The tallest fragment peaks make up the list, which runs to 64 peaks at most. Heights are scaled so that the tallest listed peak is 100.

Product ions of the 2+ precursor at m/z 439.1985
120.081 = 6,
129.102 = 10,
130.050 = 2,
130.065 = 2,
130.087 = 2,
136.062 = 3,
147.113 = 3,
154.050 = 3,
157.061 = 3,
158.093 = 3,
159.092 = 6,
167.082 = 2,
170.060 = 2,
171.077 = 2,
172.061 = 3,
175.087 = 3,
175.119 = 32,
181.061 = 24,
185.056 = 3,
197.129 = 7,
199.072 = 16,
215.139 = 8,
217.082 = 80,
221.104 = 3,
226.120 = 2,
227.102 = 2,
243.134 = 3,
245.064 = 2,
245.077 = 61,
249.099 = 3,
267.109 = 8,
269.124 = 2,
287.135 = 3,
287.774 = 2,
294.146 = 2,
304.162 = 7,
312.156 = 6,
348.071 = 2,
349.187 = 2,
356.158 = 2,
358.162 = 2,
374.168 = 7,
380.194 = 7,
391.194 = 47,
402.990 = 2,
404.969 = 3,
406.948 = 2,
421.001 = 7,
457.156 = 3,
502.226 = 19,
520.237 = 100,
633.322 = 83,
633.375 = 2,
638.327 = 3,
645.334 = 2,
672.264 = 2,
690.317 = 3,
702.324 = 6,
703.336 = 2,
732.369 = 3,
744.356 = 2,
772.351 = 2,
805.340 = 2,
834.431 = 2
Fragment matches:
y1+	175.119
y2+	304.162
y3+	391.194
y4+	520.237
y5+	633.322
b2+	245.077
b3+	358.162
y1-NH3+	158.093
y2-NH3+	287.135
y3-NH3+	374.168
y4-H2O+	502.226
y6-H2O+	744.356
a2+	217.082
int EI-CO	215.139
int EI	243.134
Top candidate: DEIESER [near certain, 99%]
PTMs: none | Molecular formula: C34H56N10O17 | Calculated monoisotopic mass: 876.3825 Da | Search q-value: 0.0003 | Observed mass: 876.382 Da

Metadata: The sample under study is from Candidatus Thiodictyon syntrophicum str. Cad16. Sample conditions: strain: Cad16T; genome: GCA_002813775.1; material: cells from in situ dialysis bag culture; medium: autotrophic Pfennig's medium II; setting: Lake Cadagno chemocline, in situ. Proteins were digested with trypsin. The spectra come from Q Exactive, and fragmentation was by HCD.